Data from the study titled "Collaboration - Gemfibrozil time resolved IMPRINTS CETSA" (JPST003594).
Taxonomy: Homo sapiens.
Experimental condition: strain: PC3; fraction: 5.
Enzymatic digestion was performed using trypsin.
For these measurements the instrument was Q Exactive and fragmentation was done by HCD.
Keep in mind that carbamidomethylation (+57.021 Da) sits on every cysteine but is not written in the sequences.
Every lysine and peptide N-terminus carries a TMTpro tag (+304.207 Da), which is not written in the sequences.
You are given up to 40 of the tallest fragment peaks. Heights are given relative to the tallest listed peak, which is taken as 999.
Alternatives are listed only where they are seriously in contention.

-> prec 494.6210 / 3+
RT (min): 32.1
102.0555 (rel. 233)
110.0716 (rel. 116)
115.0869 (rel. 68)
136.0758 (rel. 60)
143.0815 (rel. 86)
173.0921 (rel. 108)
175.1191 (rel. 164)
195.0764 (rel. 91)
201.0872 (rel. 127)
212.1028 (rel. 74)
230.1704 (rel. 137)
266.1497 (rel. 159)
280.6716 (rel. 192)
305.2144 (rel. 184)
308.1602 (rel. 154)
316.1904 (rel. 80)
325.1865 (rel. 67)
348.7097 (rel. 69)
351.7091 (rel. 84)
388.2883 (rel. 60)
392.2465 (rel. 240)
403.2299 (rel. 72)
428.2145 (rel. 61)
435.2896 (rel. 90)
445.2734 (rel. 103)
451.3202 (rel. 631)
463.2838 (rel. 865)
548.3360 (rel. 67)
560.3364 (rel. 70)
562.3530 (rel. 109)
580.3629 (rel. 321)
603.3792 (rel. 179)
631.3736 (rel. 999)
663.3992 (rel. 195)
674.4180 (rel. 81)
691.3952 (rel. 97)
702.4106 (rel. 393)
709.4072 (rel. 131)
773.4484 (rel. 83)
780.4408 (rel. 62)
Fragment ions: y1 +K = 451.3202 | y2 +E = 580.3629 | y3 +E = 709.4072 | y4 +A = 780.4408 | b1 +S = 392.2465 | b2 +A = 463.2838 | b3 +P = 560.3364 | b4 +A = 631.3736 | b5 +A = 702.4106 | b6 +A = 773.4484 | y2-H2O = 562.3530 | y3-H2O = 691.3952 | b2-H2O = 445.2734 | a2 = 435.2896 | a4 = 603.3792 | a5 = 674.4180 | int(AA-CO) = 115.0869 | int(AA) = 143.0815 | int(AE-CO) = 173.0921 | int(AE) = 201.0872 | imm(E) = 102.0555 | intact tag = 305.2144
Leading candidate: SAPAAAEEK (prob. 99%)
Precursor error: +2.0 ppm; Explained intensity: 73%; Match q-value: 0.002; Protein: Large ribosomal subunit protein P2 (RPLP2, P05387); Residues: 86-94; Organism: Homo sapiens; Neutral mass: 1480.841 Da; Cleavage: one end was not made by the enzyme